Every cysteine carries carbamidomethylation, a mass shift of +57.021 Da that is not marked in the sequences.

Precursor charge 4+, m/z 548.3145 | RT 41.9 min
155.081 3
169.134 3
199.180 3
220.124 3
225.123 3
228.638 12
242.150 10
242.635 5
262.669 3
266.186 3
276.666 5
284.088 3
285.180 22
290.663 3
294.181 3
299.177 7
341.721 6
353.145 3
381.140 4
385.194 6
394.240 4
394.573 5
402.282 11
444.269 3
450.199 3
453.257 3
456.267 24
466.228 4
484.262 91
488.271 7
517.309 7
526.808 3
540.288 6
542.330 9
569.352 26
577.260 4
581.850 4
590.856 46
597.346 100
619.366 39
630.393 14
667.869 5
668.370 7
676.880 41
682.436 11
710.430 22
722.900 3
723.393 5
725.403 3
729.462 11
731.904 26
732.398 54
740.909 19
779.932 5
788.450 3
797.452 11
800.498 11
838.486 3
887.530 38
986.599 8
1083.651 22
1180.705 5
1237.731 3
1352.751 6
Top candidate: GRGNVIIQN(deam)GPPVSAVLDRVK [very high, 99%]
Modifications: deamidation on N9 | Precursor error: +0.4 ppm | Intensity explained: 86% | Bond coverage: 15 of 20 | Neutral mass: 2189.229 Da | Stretches of unproven order: G1-N4, R19-K21
Peak annotations:
y3+: 402.28
y4+: 517.31
y5+: 630.39
y6+: 729.46
y7+: 800.50
y8+: 887.53
y8++: 444.27
y9+: 986.60
y10+: 1083.65
y10++: 542.33
y11+: 1180.71
y11++: 590.86
y11+++: 394.24
y12+: 1237.73
y12++: 619.37
y13+: 1352.75
y13++: 676.88
y14++: 740.91
y15++: 797.45
b4+: 385.19
b5+: 484.26
b5++: 242.64
b6+: 597.35
b6++: 299.18
b7+: 710.43
b8+: 838.49
y11-H2O++: 581.85
y13-H2O++: 667.87
y13-NH3++: 668.37
y14-H2O++: 731.90
y14-NH3++: 732.40
y15-H2O++: 788.45
b6-NH3++: 290.66
a5+: 456.27
a6+: 569.35
a7+: 682.44
internal-GP: 155.08
internal-IQ: 242.15
internal-PPV: 294.18
y11+++ isotope: 394.57

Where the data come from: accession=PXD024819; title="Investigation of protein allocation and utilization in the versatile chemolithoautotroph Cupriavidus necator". The sample was obtained from Cupriavidus necator H16. The study asks how the chemolithoautotroph Cupriavidus necator H16 allocates its proteome across growth conditions. Cells were grown in chemostats limited by fructose, formate, succinate or ammonium, with the dilution (growth) rate raised stepwise from 0.05 to 0.25 per hour. Steady-state proteomes were quantified label-free and used to constrain a resource balance analysis model. Recorded for this sample: strain: H16 (DSM 428); genome: GCA_000009285.2; material: whole cells; setting: chemostat steady state; medium: minimal medium, ammonium limitation (fructose carbon source); dilution rate: 0.20 per hour. The enzyme used for digestion was trypsin. The instrument in this experiment was Q Exactive HF; ions were fragmented by HCD.